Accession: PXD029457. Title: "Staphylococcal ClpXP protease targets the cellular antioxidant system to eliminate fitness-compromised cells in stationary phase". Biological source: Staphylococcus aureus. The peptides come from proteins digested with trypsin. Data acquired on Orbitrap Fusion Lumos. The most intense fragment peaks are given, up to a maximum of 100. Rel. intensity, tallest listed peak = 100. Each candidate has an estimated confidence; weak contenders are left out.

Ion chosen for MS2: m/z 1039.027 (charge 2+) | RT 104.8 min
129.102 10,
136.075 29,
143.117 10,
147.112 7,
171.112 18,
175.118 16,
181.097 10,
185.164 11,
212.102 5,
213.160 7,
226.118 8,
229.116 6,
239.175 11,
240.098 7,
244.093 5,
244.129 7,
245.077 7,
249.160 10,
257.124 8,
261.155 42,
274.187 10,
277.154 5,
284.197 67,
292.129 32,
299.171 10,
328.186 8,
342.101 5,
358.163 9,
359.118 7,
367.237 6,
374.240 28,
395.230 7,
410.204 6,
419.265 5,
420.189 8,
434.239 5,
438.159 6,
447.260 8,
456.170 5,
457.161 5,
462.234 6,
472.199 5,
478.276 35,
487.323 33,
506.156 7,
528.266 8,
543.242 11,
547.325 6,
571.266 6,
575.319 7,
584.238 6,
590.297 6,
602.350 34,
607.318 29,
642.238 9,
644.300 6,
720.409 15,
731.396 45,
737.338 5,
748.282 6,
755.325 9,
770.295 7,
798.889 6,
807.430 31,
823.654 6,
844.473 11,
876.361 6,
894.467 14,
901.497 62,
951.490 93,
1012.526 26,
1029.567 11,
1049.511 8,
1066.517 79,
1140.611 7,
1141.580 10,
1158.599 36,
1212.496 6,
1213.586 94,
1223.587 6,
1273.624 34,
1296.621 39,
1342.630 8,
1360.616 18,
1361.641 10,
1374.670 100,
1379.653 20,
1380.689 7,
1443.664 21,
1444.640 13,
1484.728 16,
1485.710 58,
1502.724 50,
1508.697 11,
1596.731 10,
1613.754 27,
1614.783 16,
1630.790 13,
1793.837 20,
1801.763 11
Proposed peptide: GLIYQQTDEQGIEDLLNK
Probability correct: 99%
Modified residues: none; Share of listed intensity explained: 51%; Backbone bonds with an ion: 15 of 17; Source protein: Tyrosine--tRNA ligase (tyrS, Q99TD5); Protein positions: 13-30; Taxon: Staphylococcus aureus; Precursor neutral mass: 2076.039 Da; Order not fixed by the main ion series: G1-L2, E9-Q10
Labelled peaks: 129.102 is y1-H2O, 136.075 is immonium Y, 143.117 is a2, 147.112 is y1, 171.112 is b2, 229.116 is int DL, 244.129 is y2-NH3, 245.077 is int DE, 249.160 is int IY-CO, 257.124 is int QQ, 261.155 is y2, 277.154 is int IY, 284.197 is b3, 292.129 is int YQ, 299.171 is int QGI, 358.163 is int IED, 374.240 is y3, 419.265 is a4, 420.189 is int YQQ, 447.260 is b4, 487.323 is y4, 547.325 is a5, 575.319 is b5, 602.350 is y5, 731.396 is y6, 844.473 is y7, 901.497 is y8, 1012.526 is y9-NH3, 1141.580 is y10-NH3, 1158.599 is y10, 1273.624 is y11, 1374.670 is y12, 1484.728 is y13-H2O, 1485.710 is y13-NH3, 1502.724 is y13, 1613.754 is y14-NH3, 1630.790 is y14, 1793.837 is y15